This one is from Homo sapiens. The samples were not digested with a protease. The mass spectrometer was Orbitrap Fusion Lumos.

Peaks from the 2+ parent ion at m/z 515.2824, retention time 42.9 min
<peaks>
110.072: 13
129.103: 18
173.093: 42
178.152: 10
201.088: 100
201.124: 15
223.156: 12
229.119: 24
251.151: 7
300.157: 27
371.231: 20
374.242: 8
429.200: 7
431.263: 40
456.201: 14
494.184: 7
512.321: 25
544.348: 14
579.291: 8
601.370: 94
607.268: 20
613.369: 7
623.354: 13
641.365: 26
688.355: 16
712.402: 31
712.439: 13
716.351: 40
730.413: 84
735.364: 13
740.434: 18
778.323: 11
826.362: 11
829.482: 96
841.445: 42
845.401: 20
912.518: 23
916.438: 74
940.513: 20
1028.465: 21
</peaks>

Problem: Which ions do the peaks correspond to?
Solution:
  374.242 y4
  431.263 y5 +G
  544.348 y6 +L
  601.370 y7 +G
  730.413 y8 +E
  829.482 y9 +V
  201.088 b2 +AE
  300.157 b3 +V
  429.200 b4 +E
  841.445 b9
  940.513 b10 +V
  712.402 y8-H2O
  173.093 a2
  912.518 a10
  201.124 internal-EV-CO
  229.119 internal-EV

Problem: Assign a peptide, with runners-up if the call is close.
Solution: AEVEGLGKGVA 0.99